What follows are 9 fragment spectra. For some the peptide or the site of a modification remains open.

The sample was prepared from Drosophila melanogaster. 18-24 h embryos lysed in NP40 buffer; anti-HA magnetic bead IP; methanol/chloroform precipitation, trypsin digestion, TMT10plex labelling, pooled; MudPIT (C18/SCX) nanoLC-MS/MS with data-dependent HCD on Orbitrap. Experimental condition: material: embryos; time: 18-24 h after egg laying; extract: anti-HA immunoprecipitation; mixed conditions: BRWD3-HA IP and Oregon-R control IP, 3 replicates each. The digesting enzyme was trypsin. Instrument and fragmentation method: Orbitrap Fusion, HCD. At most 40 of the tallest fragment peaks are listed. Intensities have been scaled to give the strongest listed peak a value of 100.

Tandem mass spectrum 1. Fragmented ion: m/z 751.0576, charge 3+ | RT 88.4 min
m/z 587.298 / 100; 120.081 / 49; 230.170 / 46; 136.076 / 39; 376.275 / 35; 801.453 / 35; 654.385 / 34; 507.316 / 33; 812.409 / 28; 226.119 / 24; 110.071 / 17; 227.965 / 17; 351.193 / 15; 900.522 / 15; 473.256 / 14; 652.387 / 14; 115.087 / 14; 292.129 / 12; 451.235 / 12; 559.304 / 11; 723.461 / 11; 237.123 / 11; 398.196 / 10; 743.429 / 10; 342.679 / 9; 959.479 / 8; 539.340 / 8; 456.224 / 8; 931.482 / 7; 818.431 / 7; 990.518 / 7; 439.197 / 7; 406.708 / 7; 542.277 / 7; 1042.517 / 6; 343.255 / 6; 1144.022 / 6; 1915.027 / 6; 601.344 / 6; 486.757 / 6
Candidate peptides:
1) (+229.16)-DGANPQFTYQVFFMK(+229.16) - 0.99
Calculated monoisotopic mass: 2250.1549 Da
Matched intensity: 69%
Species: Drosophila melanogaster
Neutral mass: 2250.151 Da
Residues whose order the peaks leave open: D1-A3, P5-Q6, T8-Q10
Explained peaks: 376.275 is y_1, 507.316 is y_2, 654.385 is y_3, 801.453 is y_4, 900.522 is y_5, 473.256 is b_3, 587.298 is b_4, 812.409 is b_6, 959.479 is b_7, 1042.517 is b_8-H2O, 559.304 is a_4, 931.482 is a_7, 226.119 is internal-PQ, 292.129 is internal-YQ, 120.081 is imm F, 136.076 is imm Y, 230.170 is cleaved tag

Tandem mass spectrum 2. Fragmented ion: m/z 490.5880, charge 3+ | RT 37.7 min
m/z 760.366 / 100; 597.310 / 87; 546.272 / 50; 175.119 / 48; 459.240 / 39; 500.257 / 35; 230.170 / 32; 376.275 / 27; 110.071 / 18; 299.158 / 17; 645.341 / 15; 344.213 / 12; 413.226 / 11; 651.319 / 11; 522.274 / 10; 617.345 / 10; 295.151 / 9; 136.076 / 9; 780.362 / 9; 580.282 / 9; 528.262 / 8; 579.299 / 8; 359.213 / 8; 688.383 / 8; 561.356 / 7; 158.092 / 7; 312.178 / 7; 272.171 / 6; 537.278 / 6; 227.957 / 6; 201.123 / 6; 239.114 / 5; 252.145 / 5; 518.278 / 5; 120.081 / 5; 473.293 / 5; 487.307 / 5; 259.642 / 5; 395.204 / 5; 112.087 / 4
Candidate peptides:
1) (+229.16)-NDSVDIPSTHR - 0.99
Calculated monoisotopic mass: 1468.7473 Da
Matched intensity: 79%
Species: Drosophila melanogaster
Neutral mass: 1468.742 Da
Residues whose order the peaks leave open: none
Explained peaks: 175.119 is y_1, 312.178 is y_2, 413.226 is y_3, 500.257 is y_4, 597.310 is y_5, 299.158 is y_5++, 344.213 is b_1, 459.240 is b_2, 546.272 is b_3, 645.341 is b_4, 760.366 is b_5, 158.092 is y_1-NH3, 295.151 is y_2-NH3, 579.299 is y_5-H2O, 580.282 is y_5-NH3, 528.262 is b_3-H2O, 518.278 is a_3, 617.345 is a_4, 239.114 is internal-TH, 110.071 is imm H, 112.087 is imm R-NH3, 230.170 is cleaved tag

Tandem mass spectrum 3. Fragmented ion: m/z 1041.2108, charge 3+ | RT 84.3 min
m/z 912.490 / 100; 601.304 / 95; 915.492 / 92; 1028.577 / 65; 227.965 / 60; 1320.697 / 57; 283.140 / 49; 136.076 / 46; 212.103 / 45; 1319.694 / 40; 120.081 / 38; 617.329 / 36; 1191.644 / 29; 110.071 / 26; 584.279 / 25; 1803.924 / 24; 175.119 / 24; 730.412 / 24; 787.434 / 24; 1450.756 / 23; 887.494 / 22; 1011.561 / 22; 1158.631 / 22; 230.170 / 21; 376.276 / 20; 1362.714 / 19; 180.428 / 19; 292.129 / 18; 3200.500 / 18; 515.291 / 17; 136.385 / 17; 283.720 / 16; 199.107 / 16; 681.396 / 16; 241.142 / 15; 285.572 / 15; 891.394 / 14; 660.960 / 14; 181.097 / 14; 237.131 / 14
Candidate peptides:
1) (+229.16)-MQQLGQIYQPNAASGFFVPTLPSNQR - 0.99
Calculated monoisotopic mass: 3120.6018 Da
Matched intensity: 74%
Species: Drosophila melanogaster
Neutral mass: 3120.611 Da
Residues whose order the peaks leave open: M1-Q3, P10-S14, G15-F16, P19-L21, P22-Q25
Explained peaks: 175.119 is y_1, 601.304 is y_5, 912.490 is y_8, 1011.561 is y_9, 1158.631 is y_10, 1362.714 is y_12, 617.329 is b_3, 730.412 is b_4, 787.434 is b_5, 915.492 is b_6, 1028.577 is b_7, 1191.644 is b_8, 1319.694 is b_9, 584.279 is y_5-NH3, 887.494 is a_6, 181.097 is internal-PT-H2O, 199.107 is internal-PT, 212.103 is internal-PN, 283.140 is internal-PNA, 292.129 is internal-YQ, 120.081 is imm F, 136.076 is imm Y, 230.170 is cleaved tag, 1320.697 is b_9 isotope

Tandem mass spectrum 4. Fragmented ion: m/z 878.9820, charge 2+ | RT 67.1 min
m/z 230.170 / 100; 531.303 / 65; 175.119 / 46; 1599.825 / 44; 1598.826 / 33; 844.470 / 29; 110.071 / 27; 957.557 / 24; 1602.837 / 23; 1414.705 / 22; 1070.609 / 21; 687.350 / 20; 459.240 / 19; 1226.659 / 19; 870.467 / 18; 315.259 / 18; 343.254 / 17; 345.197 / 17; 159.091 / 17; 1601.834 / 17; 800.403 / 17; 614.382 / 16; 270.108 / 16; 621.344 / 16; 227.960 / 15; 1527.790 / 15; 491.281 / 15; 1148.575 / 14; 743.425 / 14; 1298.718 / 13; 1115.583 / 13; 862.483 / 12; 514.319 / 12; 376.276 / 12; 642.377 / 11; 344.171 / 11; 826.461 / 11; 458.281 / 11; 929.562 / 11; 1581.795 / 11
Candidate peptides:
1) (+229.16)-LGNQTTIPGDVAWR - 0.99
Calculated monoisotopic mass: 1755.9471 Da
Matched intensity: 59%
Neutral mass: 1755.949 Da
Residues whose order the peaks leave open: G2-N3, P8-D10, V11-W13
Explained peaks: 175.119 is y_1, 531.303 is y_4, 800.403 is y_7, 1115.583 is y_10, 1414.705 is y_13, 343.254 is b_1, 514.319 is b_3, 642.377 is b_4, 743.425 is b_5, 844.470 is b_6, 957.557 is b_7, 1226.659 is b_10, 344.171 is y_2-NH3, 826.461 is b_6-H2O, 315.259 is a_1, 614.382 is a_4, 929.562 is a_7, 870.467 is precursor-NH3++, 270.108 is internal-PGD, 159.091 is imm W, 230.170 is cleaved tag

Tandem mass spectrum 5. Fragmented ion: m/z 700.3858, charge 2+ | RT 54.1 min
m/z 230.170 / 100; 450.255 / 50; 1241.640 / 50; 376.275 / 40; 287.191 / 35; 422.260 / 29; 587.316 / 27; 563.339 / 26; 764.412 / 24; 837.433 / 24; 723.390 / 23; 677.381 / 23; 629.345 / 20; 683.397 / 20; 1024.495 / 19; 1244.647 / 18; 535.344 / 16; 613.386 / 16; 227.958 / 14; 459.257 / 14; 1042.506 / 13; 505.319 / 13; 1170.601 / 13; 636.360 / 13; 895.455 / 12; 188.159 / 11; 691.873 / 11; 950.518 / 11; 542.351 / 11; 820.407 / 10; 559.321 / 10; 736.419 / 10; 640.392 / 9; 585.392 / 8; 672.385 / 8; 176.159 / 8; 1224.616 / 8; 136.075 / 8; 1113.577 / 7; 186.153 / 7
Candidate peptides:
1) (+229.16)-GYINSMEK(+229.16) - 0.99
Calculated monoisotopic mass: 1398.7583 Da
Matched intensity: 64%
Species: Drosophila melanogaster
Neutral mass: 1398.757 Da
Residues whose order the peaks leave open: none
Explained peaks: 376.275 is y_1, 505.319 is y_2, 636.360 is y_3, 723.390 is y_4, 837.433 is y_5, 950.518 is y_6, 1113.577 is y_7, 287.191 is b_1, 450.255 is b_2, 563.339 is b_3, 677.381 is b_4, 764.412 is b_5, 895.455 is b_6, 1024.495 is b_7, 820.407 is y_5-NH3, 422.260 is a_2, 535.344 is a_3, 736.419 is a_5, 691.873 is precursor-NH3++, 136.075 is imm Y, 230.170 is cleaved tag

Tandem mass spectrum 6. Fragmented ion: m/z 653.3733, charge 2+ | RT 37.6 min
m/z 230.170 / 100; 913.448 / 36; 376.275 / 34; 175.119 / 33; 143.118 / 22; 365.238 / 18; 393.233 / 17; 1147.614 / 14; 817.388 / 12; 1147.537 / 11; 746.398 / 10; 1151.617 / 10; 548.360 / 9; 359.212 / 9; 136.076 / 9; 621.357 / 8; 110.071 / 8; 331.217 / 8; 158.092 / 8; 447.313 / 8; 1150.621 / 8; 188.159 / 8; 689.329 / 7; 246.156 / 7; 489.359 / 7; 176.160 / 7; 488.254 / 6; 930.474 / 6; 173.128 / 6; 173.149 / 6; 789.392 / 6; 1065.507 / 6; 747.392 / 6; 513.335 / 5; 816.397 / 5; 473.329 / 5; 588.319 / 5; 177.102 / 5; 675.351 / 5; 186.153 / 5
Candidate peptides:
1) (+229.16)-EESNQLK(+229.16) - 0.99
Calculated monoisotopic mass: 1304.7342 Da
Matched intensity: 46%
Species: Drosophila melanogaster
Neutral mass: 1304.732 Da
Residues whose order the peaks leave open: S3-N4
Explained peaks: 376.275 is y_1, 489.359 is y_2, 359.212 is b_1, 488.254 is b_2, 689.329 is b_4, 817.388 is b_5, 930.474 is b_6, 913.448 is b_6-NH3, 331.217 is a_1, 789.392 is a_5, 230.170 is cleaved tag

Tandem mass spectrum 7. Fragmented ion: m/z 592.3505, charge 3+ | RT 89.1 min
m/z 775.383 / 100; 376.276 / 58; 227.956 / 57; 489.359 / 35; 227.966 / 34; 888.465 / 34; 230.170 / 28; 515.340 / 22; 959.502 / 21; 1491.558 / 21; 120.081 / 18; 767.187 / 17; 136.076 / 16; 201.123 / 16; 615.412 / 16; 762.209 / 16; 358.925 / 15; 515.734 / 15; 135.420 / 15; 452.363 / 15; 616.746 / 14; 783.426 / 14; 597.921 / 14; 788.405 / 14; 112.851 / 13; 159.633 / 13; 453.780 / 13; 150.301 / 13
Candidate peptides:
1) (+229.16)-GPFEDIAVEVIK(+229.16) - 0.90
Calculated monoisotopic mass: 1774.0282 Da
Matched intensity: 43%
Species: Drosophila melanogaster
Neutral mass: 1774.030 Da
Residues whose order the peaks leave open: G1-D5, V8-V10
Explained peaks: 376.276 is y_1, 489.359 is y_2, 775.383 is b_5, 888.465 is b_6, 959.502 is b_7, 120.081 is imm F, 230.170 is cleaved tag

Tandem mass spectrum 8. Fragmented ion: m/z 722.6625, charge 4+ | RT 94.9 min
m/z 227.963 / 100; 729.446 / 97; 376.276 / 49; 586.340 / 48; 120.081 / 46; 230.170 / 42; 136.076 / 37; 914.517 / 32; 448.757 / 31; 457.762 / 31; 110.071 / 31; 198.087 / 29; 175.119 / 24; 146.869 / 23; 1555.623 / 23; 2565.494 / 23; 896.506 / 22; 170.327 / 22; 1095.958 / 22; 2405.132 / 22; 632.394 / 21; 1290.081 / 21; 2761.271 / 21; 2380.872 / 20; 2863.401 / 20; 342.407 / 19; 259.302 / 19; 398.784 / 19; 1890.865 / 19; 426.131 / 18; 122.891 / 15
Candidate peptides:
1) (+229.16)-QVEINTVASSFAGIATQLVPQQK(+229.16) - 0.60
Neutral mass: 2886.621 Da
Explained peaks: 376.276 is y_1, 632.394 is y_3, 729.446 is y_4, 586.340 is b_3, 914.517 is b_6, 896.506 is b_6-H2O, 120.081 is imm F, 230.170 is cleaved tag

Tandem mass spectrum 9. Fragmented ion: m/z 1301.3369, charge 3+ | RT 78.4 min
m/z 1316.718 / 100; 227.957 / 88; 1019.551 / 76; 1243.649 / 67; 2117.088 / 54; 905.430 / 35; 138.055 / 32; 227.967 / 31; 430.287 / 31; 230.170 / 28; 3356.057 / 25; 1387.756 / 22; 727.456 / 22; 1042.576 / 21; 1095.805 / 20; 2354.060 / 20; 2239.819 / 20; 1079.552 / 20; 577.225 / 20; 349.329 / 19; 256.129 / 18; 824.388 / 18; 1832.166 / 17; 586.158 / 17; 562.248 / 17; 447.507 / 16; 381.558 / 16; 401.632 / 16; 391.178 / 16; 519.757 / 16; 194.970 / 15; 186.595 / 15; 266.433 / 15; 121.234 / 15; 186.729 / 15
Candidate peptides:
1) (+229.16)-VTPSIGGGGSSNPSSASIPSATTNSAAPSLPIEQLYTR - 0.60
Neutral mass: 3900.989 Da
Explained peaks: 1019.551 is y_8, 1316.718 is y_11, 1387.756 is y_12, 2117.088 is y_20, 430.287 is b_2, 727.456 is b_5, 1042.576 is b_10, 1243.649 is b_12, 256.129 is internal-PSA, 230.170 is cleaved tag